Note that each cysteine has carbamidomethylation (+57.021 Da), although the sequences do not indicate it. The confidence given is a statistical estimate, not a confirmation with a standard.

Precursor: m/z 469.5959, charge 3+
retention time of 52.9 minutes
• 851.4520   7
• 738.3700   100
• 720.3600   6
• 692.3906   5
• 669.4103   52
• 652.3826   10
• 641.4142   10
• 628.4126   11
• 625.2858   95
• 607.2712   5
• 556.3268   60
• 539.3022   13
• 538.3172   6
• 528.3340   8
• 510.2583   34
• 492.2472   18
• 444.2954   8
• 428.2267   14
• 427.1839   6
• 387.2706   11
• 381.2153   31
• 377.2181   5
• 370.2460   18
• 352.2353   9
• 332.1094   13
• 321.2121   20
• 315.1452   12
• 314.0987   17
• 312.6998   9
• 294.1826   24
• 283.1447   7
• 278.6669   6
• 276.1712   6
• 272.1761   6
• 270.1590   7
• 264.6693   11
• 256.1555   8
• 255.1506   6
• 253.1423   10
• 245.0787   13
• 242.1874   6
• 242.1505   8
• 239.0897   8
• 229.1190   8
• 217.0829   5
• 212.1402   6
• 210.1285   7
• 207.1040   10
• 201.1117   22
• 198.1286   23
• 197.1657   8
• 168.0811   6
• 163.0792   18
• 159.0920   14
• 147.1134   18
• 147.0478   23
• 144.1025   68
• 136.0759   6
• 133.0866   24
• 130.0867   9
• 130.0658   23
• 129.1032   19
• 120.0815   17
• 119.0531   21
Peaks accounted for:
- 147.11: y1 +K
- 294.18: y2 +F
- 381.22: y3 +S
- 510.26: y4 +E
- 625.29: y5 +D
- 738.37: y6 +L
- 851.45: y7 +L
- 242.19: b2 +KL
- 370.25: b3 +Q
- 556.33: b4 +W
- 278.67: b4²⁺
- 669.41: b5 +L
- 129.10: y1-H2O
- 130.09: y1-NH3
- 276.17: y2-H2O
- 492.25: y4-H2O
- 607.27: y5-H2O
- 720.36: y6-H2O
- 352.24: b3-H2O
- 538.32: b4-H2O
- 539.30: b4-NH3
- 652.38: b5-NH3
- 528.33: a4
- 641.41: a5
- 217.08: int. ES
- 229.12: int. LD
- 242.15: int. LQ
- 245.08: int. DE
- 314.10: int. DES-H2O
- 315.15: int. QW
- 332.11: int. DES
- 120.08: imm F
- 159.09: imm W
Candidates, best first:
1. KLQWLLDESFK, 99%
Precursor mass error: +3.8 ppm
Explained intensity: 62%
Protein's organism: Homo sapiens
Neutral mass: 1405.766 Da

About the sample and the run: Source organism: Homo sapiens. Peptide fragmentation: HCD.